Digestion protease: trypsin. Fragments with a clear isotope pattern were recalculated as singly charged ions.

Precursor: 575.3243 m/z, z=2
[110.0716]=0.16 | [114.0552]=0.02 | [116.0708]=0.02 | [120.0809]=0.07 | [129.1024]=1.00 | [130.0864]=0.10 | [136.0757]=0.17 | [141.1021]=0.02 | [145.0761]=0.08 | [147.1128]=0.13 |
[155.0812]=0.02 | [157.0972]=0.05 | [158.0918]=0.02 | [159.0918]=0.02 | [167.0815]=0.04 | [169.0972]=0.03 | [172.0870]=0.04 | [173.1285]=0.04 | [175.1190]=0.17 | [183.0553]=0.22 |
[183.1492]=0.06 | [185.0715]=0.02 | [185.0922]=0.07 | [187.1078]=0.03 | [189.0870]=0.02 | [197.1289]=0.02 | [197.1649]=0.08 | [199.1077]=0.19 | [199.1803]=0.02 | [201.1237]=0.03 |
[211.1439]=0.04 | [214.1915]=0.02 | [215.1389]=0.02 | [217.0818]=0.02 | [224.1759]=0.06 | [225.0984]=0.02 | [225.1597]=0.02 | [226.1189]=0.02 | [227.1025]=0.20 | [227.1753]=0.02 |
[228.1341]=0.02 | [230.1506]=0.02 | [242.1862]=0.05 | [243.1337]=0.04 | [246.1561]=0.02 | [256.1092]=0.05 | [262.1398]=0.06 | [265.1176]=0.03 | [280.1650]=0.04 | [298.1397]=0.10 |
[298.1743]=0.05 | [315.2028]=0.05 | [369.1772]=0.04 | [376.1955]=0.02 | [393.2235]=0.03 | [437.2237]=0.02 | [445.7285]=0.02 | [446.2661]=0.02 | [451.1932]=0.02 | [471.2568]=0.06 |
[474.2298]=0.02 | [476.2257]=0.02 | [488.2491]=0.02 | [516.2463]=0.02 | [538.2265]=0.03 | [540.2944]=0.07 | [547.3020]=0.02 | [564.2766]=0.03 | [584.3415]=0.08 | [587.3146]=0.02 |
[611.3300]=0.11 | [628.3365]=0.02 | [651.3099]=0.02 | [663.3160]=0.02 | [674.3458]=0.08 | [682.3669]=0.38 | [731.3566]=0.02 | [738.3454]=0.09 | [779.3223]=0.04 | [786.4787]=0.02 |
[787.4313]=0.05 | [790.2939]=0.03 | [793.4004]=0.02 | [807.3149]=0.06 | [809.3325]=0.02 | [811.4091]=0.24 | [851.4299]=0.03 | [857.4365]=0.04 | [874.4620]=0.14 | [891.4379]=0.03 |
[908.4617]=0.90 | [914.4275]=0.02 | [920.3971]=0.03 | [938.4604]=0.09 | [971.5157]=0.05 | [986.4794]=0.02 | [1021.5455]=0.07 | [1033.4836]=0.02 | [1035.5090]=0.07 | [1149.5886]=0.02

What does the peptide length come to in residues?
It has 10 residues.

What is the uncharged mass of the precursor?
Neutral mass = 2 × (m/z − 1.00728) = 1148.634 Da.

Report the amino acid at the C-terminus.
R, arginine.

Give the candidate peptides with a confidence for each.
- KLPEAAFFAR (0.99)

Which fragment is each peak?
immonium F	120.0809
y1-NH3	158.0918
y1	175.1190
a2	214.1915
b2-H2O	224.1759
b2-NH3	225.1597
b2	242.1862
y2	246.1561
int PEA	298.1397
int PEAA	369.1772
y3-NH3	376.1955
y3	393.2235
y8-H2O²⁺	445.7285
int PEAAF	516.2463
y4	540.2944
y5	611.3300
int PEAAFF	663.3160
y6	682.3669
y7-H2O	793.4004
y7	811.4091
y8-NH3	891.4379
y8	908.4617
y9	1021.5455

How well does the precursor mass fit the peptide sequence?
Referenced to the computed m/z of 575.3244, the error is -0.2 ppm.

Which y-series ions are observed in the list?
y1, y2, y3, y4, y5, y6, y7, y8 and y9.